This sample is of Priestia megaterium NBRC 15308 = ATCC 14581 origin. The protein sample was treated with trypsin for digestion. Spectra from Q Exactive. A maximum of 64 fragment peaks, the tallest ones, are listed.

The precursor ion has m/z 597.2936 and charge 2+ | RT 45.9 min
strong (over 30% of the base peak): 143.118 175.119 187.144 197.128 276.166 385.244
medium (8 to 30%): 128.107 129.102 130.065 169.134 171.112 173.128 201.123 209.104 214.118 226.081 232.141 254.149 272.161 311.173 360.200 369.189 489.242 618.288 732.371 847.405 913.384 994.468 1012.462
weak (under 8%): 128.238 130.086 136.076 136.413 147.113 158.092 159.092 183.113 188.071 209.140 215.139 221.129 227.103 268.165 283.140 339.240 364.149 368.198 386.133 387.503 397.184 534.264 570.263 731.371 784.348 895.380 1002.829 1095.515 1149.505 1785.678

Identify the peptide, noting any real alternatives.
VTFDIEEGQR
Est. probability: 99%

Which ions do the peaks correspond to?
158.092: y1-17; 173.128: a2; 175.119: y1; 183.113: b2-18; 201.123: b2; 360.200: y3; 489.242: y4; 618.288: y5; 731.371: y6

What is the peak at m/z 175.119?
Peak m/z 175.119 -> y1: the last residue (R), charge 1+.

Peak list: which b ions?
b2.